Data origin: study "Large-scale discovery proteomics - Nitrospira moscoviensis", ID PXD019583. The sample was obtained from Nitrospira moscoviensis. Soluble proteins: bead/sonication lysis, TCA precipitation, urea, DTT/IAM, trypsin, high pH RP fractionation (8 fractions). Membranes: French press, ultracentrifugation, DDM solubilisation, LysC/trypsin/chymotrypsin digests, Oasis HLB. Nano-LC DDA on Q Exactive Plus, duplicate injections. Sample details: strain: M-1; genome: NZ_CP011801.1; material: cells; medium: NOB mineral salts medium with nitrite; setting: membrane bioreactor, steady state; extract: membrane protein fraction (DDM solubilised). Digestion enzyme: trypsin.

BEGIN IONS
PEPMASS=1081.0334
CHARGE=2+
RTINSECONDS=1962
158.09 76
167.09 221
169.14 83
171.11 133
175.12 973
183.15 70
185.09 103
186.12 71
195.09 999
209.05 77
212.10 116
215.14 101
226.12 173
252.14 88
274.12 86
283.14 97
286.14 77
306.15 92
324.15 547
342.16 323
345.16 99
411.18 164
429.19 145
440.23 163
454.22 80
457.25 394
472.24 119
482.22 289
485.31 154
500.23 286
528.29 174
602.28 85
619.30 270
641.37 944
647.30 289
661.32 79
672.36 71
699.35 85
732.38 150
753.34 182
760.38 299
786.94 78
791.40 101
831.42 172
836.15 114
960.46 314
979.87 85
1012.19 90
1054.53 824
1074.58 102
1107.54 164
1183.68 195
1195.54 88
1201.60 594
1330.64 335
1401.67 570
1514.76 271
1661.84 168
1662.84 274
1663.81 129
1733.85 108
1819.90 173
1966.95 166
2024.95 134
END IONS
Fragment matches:
  175.12 y1+
  457.25 y4+
  528.29 y5+
  641.37 y6+
  1054.53 y10+
  1201.60 y11+
  1330.64 y12+
  1401.67 y13+
  1514.76 y14+
  1661.84 y15+
  1819.90 y17+
  1966.95 y18+
  195.09 b2+
  342.16 b3+
  429.19 b4+
  500.23 b5+
  647.30 b6+
  760.38 b7+
  831.42 b8+
  960.46 b9+
  1107.54 b10+
  158.09 y1-NH3+
  440.23 y4-NH3+
  324.15 b3-H2O+
  411.18 b4-H2O+
  482.22 b5-H2O+
  167.09 a2+
  619.30 a6+
  732.38 a7+
  212.10 int(PN)
  283.14 int(APN)
  306.15 int(FSA)
  1662.84 y15+ 13C
First choice: HGFSAFLAEFPNSDLAPNAR (prob. 0.99)
Modified residues: none
Calculated mass: 2160.0389 Da
Explained intensity: 77%
Bond coverage: 13 of 19
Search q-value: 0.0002
Protein match: Putative Tol-Pal system protein YbgF (Modular protein) (NITMOv2_3694, A0A0K2GGL8)
Residues: 426-445
Species: Nitrospira moscoviensis